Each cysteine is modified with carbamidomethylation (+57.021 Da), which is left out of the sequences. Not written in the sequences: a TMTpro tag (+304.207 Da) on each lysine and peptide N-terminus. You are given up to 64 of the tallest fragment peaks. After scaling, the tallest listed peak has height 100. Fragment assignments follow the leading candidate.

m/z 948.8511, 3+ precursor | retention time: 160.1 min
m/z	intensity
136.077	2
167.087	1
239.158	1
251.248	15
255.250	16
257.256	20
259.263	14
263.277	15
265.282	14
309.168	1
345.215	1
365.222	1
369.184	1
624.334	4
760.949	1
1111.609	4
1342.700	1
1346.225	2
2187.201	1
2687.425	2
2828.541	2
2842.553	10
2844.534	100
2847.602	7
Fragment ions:
624.334  b3
2844.534  prec
Possible peptides:
1) GFDPNQLSVATLLFEGDREK, probability 60%

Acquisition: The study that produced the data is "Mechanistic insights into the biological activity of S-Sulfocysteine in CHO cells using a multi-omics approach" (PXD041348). The origin of the sample is Cricetulus griseus. Sample details: run type: fraction series; strain: CHO-K1 GS; material: cells; extract: tryptic peptides, high pH reversed-phase fraction; fraction: fraction 3. The proteins were cleaved with trypsin. Data were collected on timsTOF Pro.